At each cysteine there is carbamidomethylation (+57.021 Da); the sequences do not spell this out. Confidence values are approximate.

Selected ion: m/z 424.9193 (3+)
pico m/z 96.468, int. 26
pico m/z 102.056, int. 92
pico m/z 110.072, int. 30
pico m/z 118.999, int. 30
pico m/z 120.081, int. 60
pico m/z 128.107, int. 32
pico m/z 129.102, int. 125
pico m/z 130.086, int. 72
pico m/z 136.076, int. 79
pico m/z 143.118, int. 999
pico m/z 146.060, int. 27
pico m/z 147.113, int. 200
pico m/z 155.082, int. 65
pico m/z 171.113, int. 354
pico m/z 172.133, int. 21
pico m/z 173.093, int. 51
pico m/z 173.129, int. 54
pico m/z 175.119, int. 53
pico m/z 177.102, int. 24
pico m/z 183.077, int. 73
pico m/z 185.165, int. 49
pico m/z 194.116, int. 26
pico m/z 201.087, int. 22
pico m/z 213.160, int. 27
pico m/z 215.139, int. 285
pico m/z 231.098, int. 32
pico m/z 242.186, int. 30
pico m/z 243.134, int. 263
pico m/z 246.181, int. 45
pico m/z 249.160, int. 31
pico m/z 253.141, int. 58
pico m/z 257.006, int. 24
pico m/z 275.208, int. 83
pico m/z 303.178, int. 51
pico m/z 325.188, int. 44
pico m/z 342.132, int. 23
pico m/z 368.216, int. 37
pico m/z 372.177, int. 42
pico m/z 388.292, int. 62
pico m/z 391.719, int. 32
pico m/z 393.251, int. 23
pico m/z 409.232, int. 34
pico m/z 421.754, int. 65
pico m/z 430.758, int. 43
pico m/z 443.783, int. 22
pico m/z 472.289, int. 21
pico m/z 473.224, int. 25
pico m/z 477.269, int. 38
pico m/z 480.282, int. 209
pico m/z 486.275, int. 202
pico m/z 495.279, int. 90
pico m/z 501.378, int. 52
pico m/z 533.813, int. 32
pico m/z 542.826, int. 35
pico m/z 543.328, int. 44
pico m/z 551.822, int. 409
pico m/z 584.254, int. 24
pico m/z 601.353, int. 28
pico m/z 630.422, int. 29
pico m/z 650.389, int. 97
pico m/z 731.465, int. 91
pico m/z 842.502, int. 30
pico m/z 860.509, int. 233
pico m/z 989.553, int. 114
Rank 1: AVLEETEILKK - 0.99
PTMs: none
Calculated mass: 1271.7337 Da
Precursor mass error: +1.9 ppm
Share of listed intensity explained: 73%
Bond coverage: 10 of 10
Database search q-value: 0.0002
Protein match: glucuronosyltransferase (WBGene00104261, A0A2A6CW86)
Position in protein: 718-728
Protein's organism: Pristionchus pacificus
Residues whose order the peaks leave open: none
Ion assignments: a2 143.118, y9++ 551.822, b2 171.113, int. LE-CO 215.139, int. LE 243.134, y7 860.509, y8-H2O++ 486.275, y1 147.113, y1-H2O 129.102, y8 989.553, E immonium 102.056, y6 731.465, y8++ 495.279, y2 275.208, y1-NH3 130.086, y7-H2O++ 421.754, y3 388.292, y4 501.378, int. VL-CO 185.165, y7++ 430.758, int. LEE 372.177, y9+++ 368.216, int. ET 231.098, int. LK 242.186, y7-H2O 842.502, y5 630.422, y10++ 601.353, int. VL 213.160, int. LEET 473.224

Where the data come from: Organisms in this study: Caenorhabditis briggsae and Pristionchus pacificus. Sample conditions: material: whole animals (gravid adults); genotype: wild type; treatment: IgG control (rabbit IgG); time: adult; extract: immunoprecipitation. For digestion, trypsin was used. The instrument was Q Exactive Plus, and the fragmentation method was HCD.